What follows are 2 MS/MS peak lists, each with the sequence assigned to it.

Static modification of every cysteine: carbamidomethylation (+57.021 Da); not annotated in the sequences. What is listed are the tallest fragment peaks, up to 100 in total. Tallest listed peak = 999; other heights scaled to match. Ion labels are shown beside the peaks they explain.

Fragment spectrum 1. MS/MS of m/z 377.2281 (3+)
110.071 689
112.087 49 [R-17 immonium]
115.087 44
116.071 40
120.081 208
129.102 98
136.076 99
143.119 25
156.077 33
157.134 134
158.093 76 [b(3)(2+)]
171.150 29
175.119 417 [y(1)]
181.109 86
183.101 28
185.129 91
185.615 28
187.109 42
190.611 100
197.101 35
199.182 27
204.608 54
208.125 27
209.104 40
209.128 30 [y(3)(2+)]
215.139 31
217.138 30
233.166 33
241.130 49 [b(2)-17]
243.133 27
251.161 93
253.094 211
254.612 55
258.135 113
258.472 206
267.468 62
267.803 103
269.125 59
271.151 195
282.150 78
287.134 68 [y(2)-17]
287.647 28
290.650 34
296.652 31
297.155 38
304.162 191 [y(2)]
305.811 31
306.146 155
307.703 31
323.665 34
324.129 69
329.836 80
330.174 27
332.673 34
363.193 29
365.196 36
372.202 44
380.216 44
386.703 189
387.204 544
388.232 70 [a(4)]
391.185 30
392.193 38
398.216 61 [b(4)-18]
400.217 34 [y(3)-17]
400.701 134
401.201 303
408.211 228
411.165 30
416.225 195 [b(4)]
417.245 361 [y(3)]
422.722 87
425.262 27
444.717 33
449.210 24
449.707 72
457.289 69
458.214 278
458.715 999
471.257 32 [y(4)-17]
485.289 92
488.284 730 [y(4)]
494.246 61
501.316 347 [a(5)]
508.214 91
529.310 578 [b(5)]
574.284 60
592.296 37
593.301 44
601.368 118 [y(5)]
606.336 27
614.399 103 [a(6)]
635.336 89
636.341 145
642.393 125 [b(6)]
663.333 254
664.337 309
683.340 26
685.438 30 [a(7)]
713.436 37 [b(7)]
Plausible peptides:
1. TRGTLLALER	99%
Monoisotopic mass: 1128.6615 Da; Precursor mass error: +0.9 ppm; Protein match: Thrombospondin-1 (THBS1, P07996)

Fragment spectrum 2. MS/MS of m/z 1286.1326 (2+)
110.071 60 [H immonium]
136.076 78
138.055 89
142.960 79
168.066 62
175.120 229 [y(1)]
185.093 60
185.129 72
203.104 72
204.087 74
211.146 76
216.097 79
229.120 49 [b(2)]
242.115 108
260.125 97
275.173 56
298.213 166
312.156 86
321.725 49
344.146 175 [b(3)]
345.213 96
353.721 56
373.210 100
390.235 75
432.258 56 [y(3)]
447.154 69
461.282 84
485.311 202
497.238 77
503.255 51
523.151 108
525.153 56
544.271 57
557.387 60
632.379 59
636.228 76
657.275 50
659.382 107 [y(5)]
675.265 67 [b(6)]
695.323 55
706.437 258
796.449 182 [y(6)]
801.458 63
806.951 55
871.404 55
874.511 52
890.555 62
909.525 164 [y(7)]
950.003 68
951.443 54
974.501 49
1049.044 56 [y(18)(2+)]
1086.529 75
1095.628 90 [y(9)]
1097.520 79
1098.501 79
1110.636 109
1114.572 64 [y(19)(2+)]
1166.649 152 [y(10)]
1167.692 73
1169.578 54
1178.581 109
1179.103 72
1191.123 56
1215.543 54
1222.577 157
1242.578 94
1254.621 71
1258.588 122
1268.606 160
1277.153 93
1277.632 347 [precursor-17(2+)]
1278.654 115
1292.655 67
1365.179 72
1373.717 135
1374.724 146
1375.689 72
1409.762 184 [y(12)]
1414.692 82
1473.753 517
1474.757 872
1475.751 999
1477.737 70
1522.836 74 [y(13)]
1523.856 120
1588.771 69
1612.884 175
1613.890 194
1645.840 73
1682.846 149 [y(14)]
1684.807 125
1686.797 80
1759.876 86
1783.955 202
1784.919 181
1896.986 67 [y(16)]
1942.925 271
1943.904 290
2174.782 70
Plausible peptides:
1. VEDMAELTCLNEASVLHNLKER	99%
Monoisotopic mass: 2570.2469 Da; Precursor mass error: +1.5 ppm; Protein match: Myosin-9 (MYH9, P35579)

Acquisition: The sample was prepared from Homo sapiens. Protease for the digest: trypsin. MS used: Q Exactive HF.